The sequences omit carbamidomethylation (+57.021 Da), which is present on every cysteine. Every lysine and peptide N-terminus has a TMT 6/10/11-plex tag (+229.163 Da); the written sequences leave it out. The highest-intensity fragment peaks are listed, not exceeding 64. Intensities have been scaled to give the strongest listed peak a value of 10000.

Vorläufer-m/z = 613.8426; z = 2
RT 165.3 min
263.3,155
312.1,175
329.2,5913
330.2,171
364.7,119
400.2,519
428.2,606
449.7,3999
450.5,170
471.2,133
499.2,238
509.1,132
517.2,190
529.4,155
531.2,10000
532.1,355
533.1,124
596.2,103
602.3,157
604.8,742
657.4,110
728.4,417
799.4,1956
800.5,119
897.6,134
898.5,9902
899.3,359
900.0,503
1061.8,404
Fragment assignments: y2 +YF = 329.2, y3 +V = 428.2, y4 +A = 499.2, b3 +LQW = 657.4, b4 +A = 728.4, b5 +A = 799.4, b6 +V = 898.5, b7 +Y = 1061.8, precursor-H2O++ = 604.8, b5 isotope = 800.5
Best hit: LQWAAVYF
Match confidence: 0.99
Mass error: +0.7 ppm
Matched intensity: 54%
Bonds covered: 5 of 7
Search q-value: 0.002
Protein: Acyl-CoA synthetase (PAPYR_4350, A0ABQ8UNM6)
Protein positions: 221-228
Order not shown by the fragments: L1-W3

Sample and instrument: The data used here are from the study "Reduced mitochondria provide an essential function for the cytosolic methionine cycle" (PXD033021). Biological source: Paratrimastix pyriformis. Sample conditions: material: cells; tmt channels: differential centrifugation subcellular fractions (LOPIT). Enzyme: trypsin. Instrument: Orbitrap Fusion (fragmentation by CID). Expect fragment mass errors of up to 0.5 m/z.